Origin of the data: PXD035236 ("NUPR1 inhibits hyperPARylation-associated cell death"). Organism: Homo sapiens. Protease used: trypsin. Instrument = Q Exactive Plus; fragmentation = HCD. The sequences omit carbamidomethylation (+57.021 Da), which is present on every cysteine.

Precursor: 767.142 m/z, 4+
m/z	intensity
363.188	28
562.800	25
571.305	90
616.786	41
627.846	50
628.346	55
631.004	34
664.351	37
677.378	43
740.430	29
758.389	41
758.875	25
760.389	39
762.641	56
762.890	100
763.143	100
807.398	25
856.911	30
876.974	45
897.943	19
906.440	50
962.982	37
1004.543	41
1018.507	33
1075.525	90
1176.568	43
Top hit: RVEIIEYTHIVTSPNHTGPGSEIATSEK
Certainty: 0.90
Other candidates: none
Monoisotopic mass: 3064.5465 Da | Cleavages seen: 10 of 27 | Protein: Protein phosphatase Slingshot homolog 2 (SSH2, Q76I76) | Protein positions: 1008-1035 | Organism: Homo sapiens
What each peak is: 763.143 precursor-17^4 iso1; 762.890 precursor-17^4; 1075.525 y11; 571.305 b9^2; 762.641 precursor-18^4; 628.346 b10^2 iso1; 627.846 b10^2; 906.440 y18^2; 876.974 b15^2; 1176.568 y12; 677.378 b11^2; 1004.543 b8; 962.982 y19^2; 664.351 b17^3; 1018.507 y10; 856.911 y17^2; 740.430 b6; 363.188 y3